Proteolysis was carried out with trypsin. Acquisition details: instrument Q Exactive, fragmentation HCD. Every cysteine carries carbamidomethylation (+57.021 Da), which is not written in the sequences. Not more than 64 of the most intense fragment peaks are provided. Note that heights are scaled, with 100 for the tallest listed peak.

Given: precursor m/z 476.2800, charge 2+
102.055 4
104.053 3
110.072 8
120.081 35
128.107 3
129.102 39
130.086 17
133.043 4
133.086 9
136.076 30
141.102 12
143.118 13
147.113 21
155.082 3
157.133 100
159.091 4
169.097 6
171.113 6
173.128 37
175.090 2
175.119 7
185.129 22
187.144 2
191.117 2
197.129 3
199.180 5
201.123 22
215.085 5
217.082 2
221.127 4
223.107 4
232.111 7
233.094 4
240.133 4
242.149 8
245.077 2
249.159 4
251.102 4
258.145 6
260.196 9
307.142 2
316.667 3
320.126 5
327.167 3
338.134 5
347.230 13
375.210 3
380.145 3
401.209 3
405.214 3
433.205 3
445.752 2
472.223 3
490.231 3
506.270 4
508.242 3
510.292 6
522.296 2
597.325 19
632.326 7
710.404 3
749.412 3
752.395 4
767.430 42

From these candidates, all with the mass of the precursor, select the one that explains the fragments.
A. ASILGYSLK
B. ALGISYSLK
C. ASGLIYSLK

(B)
The matched b and y ions number 4 for A, 9 for B and 4 for C.

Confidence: 99%
Fragment assignments: y1 (147.113) | y2 (260.196) | y3 (347.230) | y4 (510.292) | y5 (597.325) | y6 (710.404) | y7 (767.430) | b2 (185.129) | b3 (242.149) | y1-18 (129.102) | y1-17 (130.086) | y7-18 (749.412) | y7-18^2 (375.210) | a2 (157.133) | int. LG-28 (143.118) | int. LG (171.113) | int. IS-28 (173.128) | int. IS (201.123) | int. SY-28 (223.107) | int. SY-18 (233.094) | int. GIS-18 (240.133) | int. SY (251.102) | int. GIS (258.145) | int. SYS-18 (320.126) | int. SYS (338.134) | imm Y (136.076)